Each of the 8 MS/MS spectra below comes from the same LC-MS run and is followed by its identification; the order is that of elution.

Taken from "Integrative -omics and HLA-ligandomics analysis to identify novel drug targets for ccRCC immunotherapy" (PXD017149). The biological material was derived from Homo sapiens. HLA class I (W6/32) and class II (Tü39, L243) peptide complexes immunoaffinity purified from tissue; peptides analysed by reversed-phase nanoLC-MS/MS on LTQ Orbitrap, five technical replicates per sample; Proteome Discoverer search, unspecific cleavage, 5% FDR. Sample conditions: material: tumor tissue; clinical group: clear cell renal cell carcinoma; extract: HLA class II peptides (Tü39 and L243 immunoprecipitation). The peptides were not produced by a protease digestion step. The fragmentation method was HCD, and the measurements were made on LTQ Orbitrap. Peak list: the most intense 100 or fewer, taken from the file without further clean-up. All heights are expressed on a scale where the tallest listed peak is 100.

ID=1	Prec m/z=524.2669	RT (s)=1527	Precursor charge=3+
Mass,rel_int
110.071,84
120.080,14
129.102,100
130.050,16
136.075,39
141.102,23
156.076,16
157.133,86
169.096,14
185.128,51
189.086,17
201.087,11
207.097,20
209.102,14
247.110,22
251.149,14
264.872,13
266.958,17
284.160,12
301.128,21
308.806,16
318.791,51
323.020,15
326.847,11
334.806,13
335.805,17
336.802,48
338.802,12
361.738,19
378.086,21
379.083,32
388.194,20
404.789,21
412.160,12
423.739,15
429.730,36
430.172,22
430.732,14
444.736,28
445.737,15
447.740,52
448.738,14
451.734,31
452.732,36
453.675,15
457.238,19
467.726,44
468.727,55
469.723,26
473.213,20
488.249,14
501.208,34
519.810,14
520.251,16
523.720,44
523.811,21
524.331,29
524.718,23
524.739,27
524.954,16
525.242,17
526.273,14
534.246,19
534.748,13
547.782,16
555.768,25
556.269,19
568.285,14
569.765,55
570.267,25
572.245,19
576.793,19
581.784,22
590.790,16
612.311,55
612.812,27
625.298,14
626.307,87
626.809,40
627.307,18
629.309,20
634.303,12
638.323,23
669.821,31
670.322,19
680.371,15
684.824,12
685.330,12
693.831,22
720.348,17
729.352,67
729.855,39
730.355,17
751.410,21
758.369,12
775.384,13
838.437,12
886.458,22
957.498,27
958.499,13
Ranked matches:
  LAEYHAKATEHLST, probability 99%
Calculated mass: 1569.7787 Da
Intensity explained: 32%
Marked peaks: 110.071 is imm H, 136.075 is imm Y, 157.133 is a2, 185.128 is b2, 189.086 is y2-H2O, 207.097 is y2, 412.160 is int EYH-H2O, 430.172 is int EYH, 457.238 is y4, 501.208 is int AEYH, 547.782 is y10 2+, 626.307 is b11 2+, 626.809 is b11 2+ isotope, 627.307 is b11 2+ 2nd isotope, 629.309 is y11 2+, 684.824 is y12-H2O 2+, 685.330 is b6, 693.831 is y12 2+, 720.348 is y13-H2O 2+, 729.352 is y13 2+, 729.855 is y13 2+ isotope, 730.355 is y13 2+ 2nd isotope, 758.369 is y7, 886.458 is y8, 957.498 is y9, 958.499 is y9 isotope

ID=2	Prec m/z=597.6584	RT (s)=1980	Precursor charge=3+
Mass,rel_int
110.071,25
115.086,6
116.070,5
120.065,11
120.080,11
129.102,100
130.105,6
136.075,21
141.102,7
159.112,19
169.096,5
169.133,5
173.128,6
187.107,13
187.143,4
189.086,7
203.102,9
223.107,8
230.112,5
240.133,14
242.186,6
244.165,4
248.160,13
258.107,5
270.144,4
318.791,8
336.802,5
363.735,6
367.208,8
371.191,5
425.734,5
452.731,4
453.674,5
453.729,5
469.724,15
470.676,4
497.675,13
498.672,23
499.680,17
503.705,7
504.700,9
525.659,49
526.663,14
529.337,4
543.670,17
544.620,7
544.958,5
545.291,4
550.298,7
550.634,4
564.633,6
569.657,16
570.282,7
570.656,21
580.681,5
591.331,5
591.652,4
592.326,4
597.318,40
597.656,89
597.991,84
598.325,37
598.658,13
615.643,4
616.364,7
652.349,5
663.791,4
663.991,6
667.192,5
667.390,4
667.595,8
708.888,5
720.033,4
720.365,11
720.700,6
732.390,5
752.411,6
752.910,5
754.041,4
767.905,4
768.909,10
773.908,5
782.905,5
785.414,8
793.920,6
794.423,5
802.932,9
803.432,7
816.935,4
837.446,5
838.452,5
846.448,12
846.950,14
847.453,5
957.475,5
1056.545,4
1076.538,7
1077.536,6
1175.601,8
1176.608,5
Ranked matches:
  VSTSLKVYQGHTLEKT, probability 99%
Calculated mass: 1789.9574 Da
Intensity explained: 42%
Marked peaks: 110.071 is imm H, 116.070 is y2-NH3 2+, 120.065 is y1, 136.075 is imm Y, 159.112 is a2, 169.096 is b2-H2O, 187.107 is b2, 248.160 is y2, 270.144 is b3-H2O, 564.633 is y15 3+, 591.331 is y5, 591.652 is prec-H2O 3+, 597.656 is prec 3+, 597.991 is prec 3+ isotope, 598.325 is prec 3+ 2nd isotope, 598.658 is prec 3+ 3rd isotope, 616.364 is b6, 652.349 is y11 2+, 708.888 is y12 2+, 752.411 is y13 2+, 752.910 is y13 2+ isotope, 785.414 is y7, 793.920 is y14-H2O 2+, 794.423 is y14-H2O 2+ isotope, 802.932 is y14 2+, 803.432 is y14 2+ isotope, 837.446 is y15-H2O 2+, 846.448 is y15 2+, 846.950 is y15 2+ isotope, 847.453 is y15 2+ 2nd isotope, 1076.538 is y9, 1077.536 is y9 isotope, 1175.601 is y10, 1176.608 is y10 isotope

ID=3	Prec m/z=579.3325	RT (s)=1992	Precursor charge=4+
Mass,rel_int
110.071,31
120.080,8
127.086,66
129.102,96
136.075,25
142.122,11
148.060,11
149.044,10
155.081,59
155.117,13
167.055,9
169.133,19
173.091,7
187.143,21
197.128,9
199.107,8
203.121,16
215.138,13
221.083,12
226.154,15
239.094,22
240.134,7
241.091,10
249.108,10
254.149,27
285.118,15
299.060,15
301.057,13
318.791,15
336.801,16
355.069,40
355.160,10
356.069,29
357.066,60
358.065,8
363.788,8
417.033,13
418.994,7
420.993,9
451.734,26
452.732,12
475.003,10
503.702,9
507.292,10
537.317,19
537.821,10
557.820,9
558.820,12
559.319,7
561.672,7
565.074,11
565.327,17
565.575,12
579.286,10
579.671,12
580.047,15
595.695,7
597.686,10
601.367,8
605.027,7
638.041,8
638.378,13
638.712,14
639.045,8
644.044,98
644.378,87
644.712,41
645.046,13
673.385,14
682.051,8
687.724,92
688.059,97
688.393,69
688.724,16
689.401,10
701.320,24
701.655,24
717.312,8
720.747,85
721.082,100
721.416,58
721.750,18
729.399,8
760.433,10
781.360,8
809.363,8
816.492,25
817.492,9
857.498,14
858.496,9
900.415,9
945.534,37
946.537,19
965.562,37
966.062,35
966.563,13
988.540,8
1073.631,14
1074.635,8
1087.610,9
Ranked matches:
  GPVMPVRNVYKKEKARVITE, probability 90%
Calculated mass: 2313.2991 Da
Intensity explained: 57%
Marked peaks: 127.086 is a2, 136.075 is imm Y, 148.060 is y1, 155.081 is b2, 226.154 is a3, 249.108 is y2, 254.149 is b3, 537.317 is y9 2+, 537.821 is y9 2+ isotope, 565.074 is y19 4+, 565.327 is y19 4+ isotope, 565.575 is y19 4+ 2nd isotope, 601.367 is y10 2+, 644.044 is y16 3+, 644.378 is y16 3+ isotope, 644.712 is y16 3+ 2nd isotope, 645.046 is y16 3+ 3rd isotope, 687.724 is y17 3+, 688.059 is y17 3+ isotope, 688.393 is y17 3+ 2nd isotope, 688.724 is y17 3+ 3rd isotope, 720.747 is y18 3+, 721.082 is y18 3+ isotope, 721.416 is y18 3+ 2nd isotope, 721.750 is y18 3+ 3rd isotope, 729.399 is int PVRNVY, 816.492 is y7, 817.492 is y7 isotope, 945.534 is y8, 946.537 is y8 isotope, 965.562 is y16 2+, 966.062 is y16 2+ isotope, 966.563 is y16 2+ 2nd isotope, 1073.631 is y9, 1074.635 is y9 isotope

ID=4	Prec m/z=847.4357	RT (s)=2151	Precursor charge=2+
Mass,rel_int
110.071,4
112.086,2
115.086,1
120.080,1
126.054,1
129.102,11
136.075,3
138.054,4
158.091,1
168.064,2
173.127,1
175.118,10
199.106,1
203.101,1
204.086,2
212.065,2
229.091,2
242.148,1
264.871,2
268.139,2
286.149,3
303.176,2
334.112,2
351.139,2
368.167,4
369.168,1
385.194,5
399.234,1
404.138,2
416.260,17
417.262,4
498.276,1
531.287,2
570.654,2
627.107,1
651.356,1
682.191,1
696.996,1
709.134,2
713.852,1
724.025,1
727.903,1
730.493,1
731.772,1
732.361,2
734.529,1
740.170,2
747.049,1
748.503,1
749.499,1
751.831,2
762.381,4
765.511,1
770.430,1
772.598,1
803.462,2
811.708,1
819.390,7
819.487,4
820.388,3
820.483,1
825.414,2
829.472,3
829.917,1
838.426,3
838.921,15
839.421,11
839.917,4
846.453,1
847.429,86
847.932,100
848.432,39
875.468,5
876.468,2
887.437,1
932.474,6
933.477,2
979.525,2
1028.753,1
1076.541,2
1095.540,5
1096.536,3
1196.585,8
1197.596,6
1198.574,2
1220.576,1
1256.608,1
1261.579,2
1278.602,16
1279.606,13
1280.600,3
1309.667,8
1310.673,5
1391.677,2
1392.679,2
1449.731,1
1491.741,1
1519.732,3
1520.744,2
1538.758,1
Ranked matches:
  NNRITYISNSDLQR, probability 99%
Calculated mass: 1692.8543 Da
Intensity explained: 82%
Marked peaks: 112.086 is imm R-NH3, 136.075 is imm Y, 158.091 is y1-NH3, 175.118 is y1, 212.065 is b2-NH3, 229.091 is b2, 242.148 is int LQ, 286.149 is y2-NH3, 303.176 is y2, 368.167 is b3-NH3, 369.168 is b3-NH3 isotope, 385.194 is b3, 399.234 is y3-NH3, 404.138 is int SNSD, 416.260 is y3, 417.262 is y3 isotope, 498.276 is b4, 531.287 is y4, 732.361 is y6, 762.381 is b6, 819.390 is y7, 820.388 is y7 isotope, 838.426 is prec-H2O 2+, 838.921 is prec-NH3 2+, 839.421 is prec-NH3 2+ isotope, 839.917 is prec-NH3 2+ 2nd isotope, 847.429 is prec 2+, 847.932 is prec 2+ isotope, 848.432 is prec 2+ 2nd isotope, 875.468 is b7, 876.468 is b7 isotope, 932.474 is y8, 933.477 is y8 isotope, 1076.541 is b9, 1095.540 is y9, 1096.536 is y9 isotope, 1196.585 is y10, 1197.596 is y10 isotope, 1261.579 is b11-NH3, 1278.602 is b11, 1279.606 is b11 isotope, 1280.600 is b11 2nd isotope, 1309.667 is y11, 1310.673 is y11 isotope, 1391.677 is b12, 1392.679 is b12 isotope, 1491.741 is a13, 1519.732 is b13, 1520.744 is b13 isotope

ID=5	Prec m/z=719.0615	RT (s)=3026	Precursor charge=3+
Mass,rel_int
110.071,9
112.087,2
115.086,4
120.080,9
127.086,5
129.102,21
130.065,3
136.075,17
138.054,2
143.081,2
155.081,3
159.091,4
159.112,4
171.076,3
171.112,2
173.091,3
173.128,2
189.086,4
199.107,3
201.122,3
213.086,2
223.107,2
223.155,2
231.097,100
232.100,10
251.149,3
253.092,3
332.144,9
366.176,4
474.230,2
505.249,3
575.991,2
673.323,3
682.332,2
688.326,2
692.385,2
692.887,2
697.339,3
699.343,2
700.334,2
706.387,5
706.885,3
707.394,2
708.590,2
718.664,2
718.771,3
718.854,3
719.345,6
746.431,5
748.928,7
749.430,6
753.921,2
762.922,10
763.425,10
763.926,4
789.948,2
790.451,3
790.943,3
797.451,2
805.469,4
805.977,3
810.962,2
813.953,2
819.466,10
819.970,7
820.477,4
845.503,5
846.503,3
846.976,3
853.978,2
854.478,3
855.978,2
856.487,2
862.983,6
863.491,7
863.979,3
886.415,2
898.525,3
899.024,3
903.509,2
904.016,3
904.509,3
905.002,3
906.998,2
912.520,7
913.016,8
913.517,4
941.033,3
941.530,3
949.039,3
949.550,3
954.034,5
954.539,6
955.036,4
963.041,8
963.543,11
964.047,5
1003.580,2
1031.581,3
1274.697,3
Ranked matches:
  FSNRIKVWKDHLISVTPD, probability 99%
Calculated mass: 2154.1586 Da
Intensity explained: 64%
Marked peaks: 110.071 is imm H, 112.087 is imm R-NH3, 120.080 is imm F, 159.091 is imm W, 171.112 is int TP-CO, 173.128 is int IS-CO, 199.107 is int TP, 201.122 is int IS, 213.086 is y2-H2O, 223.155 is int HL-CO, 231.097 is y2, 232.100 is y2 isotope, 251.149 is int HL, 253.092 is int DH, 332.144 is y3, 366.176 is int DHL, 505.249 is b4, 706.387 is b11 2+, 706.885 is b11 2+ isotope, 746.431 is b6, 753.921 is b12-H2O 2+, 762.922 is b12 2+, 763.425 is b12 2+ isotope, 763.926 is b12 2+ 2nd isotope, 810.962 is b13-NH3 2+, 819.466 is b13 2+, 819.970 is b13 2+ isotope, 820.477 is b13 2+ 2nd isotope, 845.503 is b7, 846.503 is b7 isotope, 853.978 is b14-H2O 2+, 854.478 is b14-NH3 2+, 862.983 is b14 2+, 863.491 is b14 2+ isotope, 903.509 is b15-H2O 2+, 904.016 is y15 2+, 912.520 is b15 2+, 913.016 is b15 2+ isotope, 913.517 is b15 2+ 2nd isotope, 954.034 is b16-H2O 2+, 954.539 is b16-H2O 2+ isotope, 955.036 is b16-H2O 2+ 2nd isotope, 963.041 is b16 2+, 963.543 is b16 2+ isotope, 964.047 is b16 2+ 2nd isotope, 1003.580 is a8, 1031.581 is b8, 1274.697 is b10

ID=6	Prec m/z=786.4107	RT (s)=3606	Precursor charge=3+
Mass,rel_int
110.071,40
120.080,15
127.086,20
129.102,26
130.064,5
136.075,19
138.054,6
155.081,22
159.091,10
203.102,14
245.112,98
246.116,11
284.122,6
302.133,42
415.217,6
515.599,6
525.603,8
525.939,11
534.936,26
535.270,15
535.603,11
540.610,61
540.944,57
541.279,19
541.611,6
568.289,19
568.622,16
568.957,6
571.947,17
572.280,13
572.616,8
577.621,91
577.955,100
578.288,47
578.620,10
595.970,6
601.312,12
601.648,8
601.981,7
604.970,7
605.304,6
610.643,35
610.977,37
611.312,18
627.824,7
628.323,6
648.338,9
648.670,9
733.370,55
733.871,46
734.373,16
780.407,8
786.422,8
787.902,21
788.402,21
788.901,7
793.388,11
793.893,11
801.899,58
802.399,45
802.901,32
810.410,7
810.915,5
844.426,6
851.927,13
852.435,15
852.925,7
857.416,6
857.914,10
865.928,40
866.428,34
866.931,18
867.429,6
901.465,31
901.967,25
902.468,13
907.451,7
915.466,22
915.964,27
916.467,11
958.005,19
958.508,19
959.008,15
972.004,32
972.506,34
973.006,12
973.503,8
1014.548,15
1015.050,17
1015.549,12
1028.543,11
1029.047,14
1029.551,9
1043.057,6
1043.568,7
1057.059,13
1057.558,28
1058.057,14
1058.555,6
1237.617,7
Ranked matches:
  GEERPRLWVMPNHQVLLGPE, probability 99%
Calculated mass: 2356.2110 Da
Intensity explained: 44%
Marked peaks: 110.071 is imm H, 159.091 is imm W, 245.112 is y2, 246.116 is y2 isotope, 284.122 is y3-H2O, 302.133 is y3, 415.217 is y4, 627.824 is b10 2+, 628.323 is b10 2+ isotope, 733.370 is b12 2+, 733.871 is b12 2+ isotope, 734.373 is b12 2+ 2nd isotope, 780.407 is prec-H2O 3+, 793.388 is b13-NH3 2+, 793.893 is b13-NH3 2+ isotope, 801.899 is b13 2+, 802.399 is b13 2+ isotope, 802.901 is b13 2+ 2nd isotope, 857.416 is b14-NH3 2+, 857.914 is b14-NH3 2+ isotope, 865.928 is b14 2+, 866.428 is b14 2+ isotope, 866.931 is b14 2+ 2nd isotope, 867.429 is b14 2+ 3rd isotope, 915.466 is b15 2+, 915.964 is b15 2+ isotope, 916.467 is b15 2+ 2nd isotope, 972.004 is b16 2+, 972.506 is b16 2+ isotope, 973.006 is b16 2+ 2nd isotope, 973.503 is b16 2+ 3rd isotope, 1028.543 is b17 2+, 1029.047 is b17 2+ isotope, 1029.551 is b17 2+ 2nd isotope, 1057.059 is b18 2+, 1057.558 is b18 2+ isotope, 1058.057 is b18 2+ 2nd isotope, 1058.555 is b18 2+ 3rd isotope, 1237.617 is b10-NH3

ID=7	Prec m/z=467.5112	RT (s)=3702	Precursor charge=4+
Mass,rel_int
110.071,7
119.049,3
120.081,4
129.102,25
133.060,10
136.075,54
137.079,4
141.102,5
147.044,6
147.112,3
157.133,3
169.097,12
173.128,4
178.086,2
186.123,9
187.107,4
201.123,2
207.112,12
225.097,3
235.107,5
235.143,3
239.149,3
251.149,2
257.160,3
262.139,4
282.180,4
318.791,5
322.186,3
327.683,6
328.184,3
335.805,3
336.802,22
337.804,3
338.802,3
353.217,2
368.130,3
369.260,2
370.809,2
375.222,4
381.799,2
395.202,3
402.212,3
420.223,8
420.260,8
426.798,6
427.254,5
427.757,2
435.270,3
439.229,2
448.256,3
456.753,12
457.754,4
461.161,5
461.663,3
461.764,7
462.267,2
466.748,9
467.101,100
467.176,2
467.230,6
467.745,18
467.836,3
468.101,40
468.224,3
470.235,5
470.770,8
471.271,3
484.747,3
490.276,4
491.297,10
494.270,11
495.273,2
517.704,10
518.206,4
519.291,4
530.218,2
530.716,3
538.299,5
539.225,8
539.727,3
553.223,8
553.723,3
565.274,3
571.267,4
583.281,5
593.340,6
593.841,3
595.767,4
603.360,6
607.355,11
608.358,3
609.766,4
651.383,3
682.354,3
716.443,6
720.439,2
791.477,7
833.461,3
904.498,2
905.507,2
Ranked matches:
  YAGKYVPAIAHLIHSLN, probability 99%
Calculated mass: 1866.0152 Da
Intensity explained: 24%
Marked peaks: 110.071 is imm H, 133.060 is y1, 136.075 is imm Y, 137.079 is imm Y isotope, 207.112 is a2, 235.107 is b2, 257.160 is int AGK, 282.180 is int PAI, 322.186 is int IAH, 353.217 is int PAIA, 402.212 is b4-H2O, 420.223 is b4, 435.270 is int IAHL, 448.256 is int GKYV, 470.235 is y4, 490.276 is int PAIAH, 565.274 is b5-H2O, 583.281 is b5, 593.340 is y11 2+, 593.841 is y11 2+ isotope, 603.360 is int PAIAHL, 682.354 is b6, 833.461 is y7, 904.498 is y8, 905.507 is y8 isotope

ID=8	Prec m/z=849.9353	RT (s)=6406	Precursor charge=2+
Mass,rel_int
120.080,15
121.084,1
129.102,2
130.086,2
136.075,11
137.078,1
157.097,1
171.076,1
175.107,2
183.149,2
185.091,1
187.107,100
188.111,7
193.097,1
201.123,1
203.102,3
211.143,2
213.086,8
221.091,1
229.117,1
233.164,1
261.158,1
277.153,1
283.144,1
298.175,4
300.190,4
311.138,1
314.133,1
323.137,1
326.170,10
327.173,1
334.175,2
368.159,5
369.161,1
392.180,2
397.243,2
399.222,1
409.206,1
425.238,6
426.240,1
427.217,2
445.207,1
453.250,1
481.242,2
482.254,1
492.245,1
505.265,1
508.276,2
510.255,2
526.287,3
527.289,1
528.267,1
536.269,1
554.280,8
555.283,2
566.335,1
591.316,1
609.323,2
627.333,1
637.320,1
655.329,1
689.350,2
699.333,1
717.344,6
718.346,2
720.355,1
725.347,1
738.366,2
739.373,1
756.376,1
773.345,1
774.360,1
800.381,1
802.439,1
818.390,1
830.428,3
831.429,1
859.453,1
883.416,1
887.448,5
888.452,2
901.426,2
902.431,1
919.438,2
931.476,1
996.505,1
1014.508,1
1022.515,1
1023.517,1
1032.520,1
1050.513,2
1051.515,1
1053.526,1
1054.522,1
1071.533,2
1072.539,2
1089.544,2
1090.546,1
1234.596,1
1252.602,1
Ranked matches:
  TTPDIVEYLGYFLPA, probability 99%
Calculated mass: 1697.8552 Da
Intensity explained: 80%
Marked peaks: 120.080 is imm F, 121.084 is imm F isotope, 136.075 is imm Y, 137.078 is imm Y isotope, 175.107 is a2, 183.149 is int LP-CO, 185.091 is b2-H2O, 187.107 is y2, 188.111 is y2 isotope, 193.097 is int GY-CO, 201.123 is int DI-CO, 203.102 is b2, 211.143 is int LP, 213.086 is int PD, 221.091 is int GY, 229.117 is int DI, 233.164 is int FL-CO, 261.158 is int FL, 277.153 is int YL, 283.144 is int YF-CO, 300.190 is y3, 311.138 is int YF, 314.133 is int TPD, 326.170 is int PDI, 327.173 is int PDI isotope, 334.175 is int YLG, 368.159 is int GYF, 369.161 is int GYF isotope, 392.180 is int VEY, 425.238 is int PDIV, 426.240 is int PDIV isotope, 427.217 is int TPDI, 481.242 is int LGYF, 505.265 is int IVEY, 510.255 is b5-H2O, 528.267 is b5, 554.280 is int PDIVE, 555.283 is int PDIVE isotope, 609.323 is b6-H2O, 627.333 is b6, 717.344 is int PDIVEY, 718.346 is int PDIVEY isotope, 738.366 is b7-H2O, 739.373 is b7-H2O isotope, 756.376 is b7, 901.426 is b8-H2O, 902.431 is b8-H2O isotope, 919.438 is b8, 1014.508 is b9-H2O, 1032.520 is b9, 1071.533 is b10-H2O, 1072.539 is b10-H2O isotope, 1089.544 is b10, 1090.546 is b10 isotope, 1234.596 is b11-H2O, 1252.602 is b11